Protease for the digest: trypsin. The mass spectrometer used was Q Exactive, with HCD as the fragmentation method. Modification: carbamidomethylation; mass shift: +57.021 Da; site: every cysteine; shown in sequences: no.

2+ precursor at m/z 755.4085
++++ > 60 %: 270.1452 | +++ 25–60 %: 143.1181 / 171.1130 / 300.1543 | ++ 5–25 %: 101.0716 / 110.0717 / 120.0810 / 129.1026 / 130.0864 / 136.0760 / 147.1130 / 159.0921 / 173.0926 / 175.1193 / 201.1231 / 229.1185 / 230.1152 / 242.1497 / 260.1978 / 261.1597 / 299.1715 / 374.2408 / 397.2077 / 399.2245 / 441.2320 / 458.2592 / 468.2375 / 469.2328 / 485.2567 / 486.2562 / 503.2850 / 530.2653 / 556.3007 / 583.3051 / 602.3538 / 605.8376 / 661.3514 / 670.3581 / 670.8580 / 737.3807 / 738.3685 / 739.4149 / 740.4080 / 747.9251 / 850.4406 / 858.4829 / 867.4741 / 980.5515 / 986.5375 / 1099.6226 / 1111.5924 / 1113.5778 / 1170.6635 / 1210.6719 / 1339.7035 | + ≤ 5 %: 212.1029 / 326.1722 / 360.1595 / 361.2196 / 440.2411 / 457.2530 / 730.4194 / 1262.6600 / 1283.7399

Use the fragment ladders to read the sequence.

Precursor: m/z 755.4085; charge: 2+; neutral mass: 1508.802 Da.

y ladder as read from the C-terminus, with water plus a proton (19.018) as the base:
y1 147.1130: +128.0952 = K
y2 260.1978: +113.0848 = L/I
y3 374.2408: +114.0430 = N
y4 503.2850: +129.0442 = E
y5 602.3538: +99.0688 = V
y6 739.4149: +137.0611 = H
y7 867.4741: +128.0592 = Q
y8 980.5515: +113.0774 = L/I
y9 1111.5924: +131.0409 = M
y10 1210.6719: +99.0795 = V
y11 1339.7035: +129.0316 = E
What is left from the last y ion to MH+: 170.11 = a gap that may be A + V, or G + L/I (this step gives no order)

We read the b series from the N-terminus, starting from a proton (1.007):
b2 171.1130: +170.1057 = a gap that may be A + V, or G + L/I (this step gives no order)
b3 300.1543: +129.0413 = E
b4 399.2245: +99.0702 = V
b5 530.2653: +131.0408 = M

Together the steps give [gap 170.1057]EVMLQHVENLK, with each open stretch written as its mass. Each L may be isoleucine.

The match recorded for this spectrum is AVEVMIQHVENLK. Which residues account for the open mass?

170.1057 Da is AV, whose residues add up to 170.106.
Total: 1508.802 Da calculated, 1508.802 Da from the precursor.

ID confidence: high, 99%
Ions assigned:
- 147.11: y1
- 260.20: y2
- 374.24: y3
- 503.29: y4
- 602.35: y5
- 739.41: y6
- 867.47: y7
- 980.55: y8
- 1111.59: y9
- 556.30: y9^2
- 1210.67: y10
- 605.84: y10^2
- 1339.70: y11
- 670.36: y11^2
- 171.11: b2
- 300.15: b3
- 399.22: b4
- 530.27: b5
- 129.10: y1-18
- 130.09: y1-17
- 486.26: y4-17
- 850.44: y7-17
- 661.35: y11-18^2
- 143.12: a2
- 201.12: internal VE-28
- 229.12: internal VE
- 242.15: internal IQ
- 360.16: internal EVM
- 101.07: immonium Q
- 110.07: immonium H
- 670.86: y11^2+i